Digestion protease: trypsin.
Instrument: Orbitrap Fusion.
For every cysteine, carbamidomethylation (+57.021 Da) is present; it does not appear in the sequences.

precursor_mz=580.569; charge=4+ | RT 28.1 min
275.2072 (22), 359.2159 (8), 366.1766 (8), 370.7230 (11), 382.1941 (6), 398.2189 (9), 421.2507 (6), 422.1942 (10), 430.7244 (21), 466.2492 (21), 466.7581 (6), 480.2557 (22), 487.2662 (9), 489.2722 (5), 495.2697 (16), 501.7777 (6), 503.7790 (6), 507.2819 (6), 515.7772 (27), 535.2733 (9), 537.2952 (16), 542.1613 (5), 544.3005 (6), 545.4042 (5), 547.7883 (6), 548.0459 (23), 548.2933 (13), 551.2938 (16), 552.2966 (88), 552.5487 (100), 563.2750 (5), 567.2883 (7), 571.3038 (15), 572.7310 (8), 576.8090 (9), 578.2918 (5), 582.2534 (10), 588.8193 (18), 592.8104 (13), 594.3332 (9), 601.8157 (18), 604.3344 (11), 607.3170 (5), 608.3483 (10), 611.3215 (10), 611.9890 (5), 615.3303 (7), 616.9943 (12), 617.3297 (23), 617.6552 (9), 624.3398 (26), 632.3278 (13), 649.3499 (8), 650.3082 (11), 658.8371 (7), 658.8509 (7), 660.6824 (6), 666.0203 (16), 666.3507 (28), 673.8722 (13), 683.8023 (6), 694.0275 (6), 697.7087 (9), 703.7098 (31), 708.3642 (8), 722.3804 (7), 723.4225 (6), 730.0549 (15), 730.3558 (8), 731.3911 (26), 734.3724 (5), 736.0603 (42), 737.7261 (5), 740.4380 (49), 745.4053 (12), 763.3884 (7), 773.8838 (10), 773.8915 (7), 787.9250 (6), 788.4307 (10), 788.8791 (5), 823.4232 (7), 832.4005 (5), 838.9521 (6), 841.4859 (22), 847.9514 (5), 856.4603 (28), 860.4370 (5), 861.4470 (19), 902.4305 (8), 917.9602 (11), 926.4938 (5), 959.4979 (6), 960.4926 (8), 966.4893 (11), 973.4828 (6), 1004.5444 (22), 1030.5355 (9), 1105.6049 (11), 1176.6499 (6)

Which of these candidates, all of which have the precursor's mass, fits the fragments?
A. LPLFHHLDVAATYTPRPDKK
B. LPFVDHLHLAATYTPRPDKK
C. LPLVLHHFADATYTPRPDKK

Option A. Matched ions (b and y): 23 for A, 15 for B and 13 for C.

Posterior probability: 0.99
Explained peaks: 552.5487 y19⁴⁺ 13C | 552.2966 y19⁴⁺ | 740.4380 y6 | 736.0603 y19³⁺ | 703.7098 y18³⁺ | 856.4603 y15²⁺ | 666.3507 y17³⁺ 13C | 624.3398 y11²⁺ | 731.3911 y13²⁺ | 617.3297 y16³⁺ 13C | 275.2072 y2 | 841.4859 y7 | 1004.5444 y8 | 588.8193 y10²⁺ | 495.2697 internal PLFH | 666.0203 y17³⁺ | 571.3038 y15³⁺ | 632.3278 internal PLFHH | 673.8722 y12²⁺ | 745.4053 b6 | 616.9943 y16³⁺ | 370.7230 y6²⁺ | 1105.6049 y9 | 788.4307 y14²⁺ 13C | 608.3483 b5 | 422.1942 internal FHH | 487.2662 b8²⁺ | 594.3332 internal PRPDK | 535.2733 internal LFHH | 398.2189 internal LFH | 366.1766 internal HLD | 649.3499 b12-H2O²⁺ | 615.3303 y11-H2O²⁺ | 722.3804 y13-H2O²⁺ | 787.9250 y14²⁺ | 544.3005 y9-H2O²⁺ | 723.4225 y6-NH3 | 838.9521 b15²⁺ | 1176.6499 y10 | 421.2507 y7²⁺ | 847.9514 y15-NH3²⁺